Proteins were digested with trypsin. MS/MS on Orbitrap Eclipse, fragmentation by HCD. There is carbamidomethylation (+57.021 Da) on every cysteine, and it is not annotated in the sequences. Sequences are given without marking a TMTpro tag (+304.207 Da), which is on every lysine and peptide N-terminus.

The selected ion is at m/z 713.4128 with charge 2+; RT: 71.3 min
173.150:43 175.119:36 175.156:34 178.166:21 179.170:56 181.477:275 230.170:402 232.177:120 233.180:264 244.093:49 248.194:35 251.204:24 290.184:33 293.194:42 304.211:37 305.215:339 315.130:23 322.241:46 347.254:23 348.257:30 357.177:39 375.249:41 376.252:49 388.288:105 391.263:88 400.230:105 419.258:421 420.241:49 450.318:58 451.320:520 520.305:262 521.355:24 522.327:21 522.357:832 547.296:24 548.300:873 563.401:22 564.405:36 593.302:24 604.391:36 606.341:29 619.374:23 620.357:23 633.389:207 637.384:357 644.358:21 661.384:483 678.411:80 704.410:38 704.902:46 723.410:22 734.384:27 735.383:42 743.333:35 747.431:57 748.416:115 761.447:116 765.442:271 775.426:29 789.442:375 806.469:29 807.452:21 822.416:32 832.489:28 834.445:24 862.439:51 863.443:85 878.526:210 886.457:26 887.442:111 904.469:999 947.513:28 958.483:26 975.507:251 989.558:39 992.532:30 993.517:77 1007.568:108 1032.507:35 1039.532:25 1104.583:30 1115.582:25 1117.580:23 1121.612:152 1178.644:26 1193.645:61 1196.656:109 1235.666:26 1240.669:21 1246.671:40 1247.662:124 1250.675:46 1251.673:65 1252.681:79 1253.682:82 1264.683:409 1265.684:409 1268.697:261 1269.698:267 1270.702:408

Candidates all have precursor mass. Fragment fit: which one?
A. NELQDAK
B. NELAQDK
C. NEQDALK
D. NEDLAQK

Candidate A. b and y ion matches: 12 for A, 8 for B, 8 for C and 6 for D.

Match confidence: 99%
Annotation: y1 at 451.32; y2 at 522.36; y3 at 637.38; y4 at 765.44; y5 at 878.53; y6 at 1007.57; b1 at 419.26; b2 at 548.30; b3 at 661.38; b4 at 789.44; b5 at 904.47; b6 at 975.51; y3-H2O at 619.37; y3-NH3 at 620.36; y4-H2O at 747.43; y4-NH3 at 748.42; y6-H2O at 989.56; b3-NH3 at 644.36; b5-H2O at 886.46; b5-NH3 at 887.44; b6-NH3 at 958.48; a1 at 391.26; a2 at 520.31; a3 at 633.39; a4 at 761.45; a6 at 947.51; precursor-H2O++ at 704.41; precursor-NH3++ at 704.90; int. QD at 244.09; int. QDA at 315.13; int. LQD at 357.18; whole tag at 305.22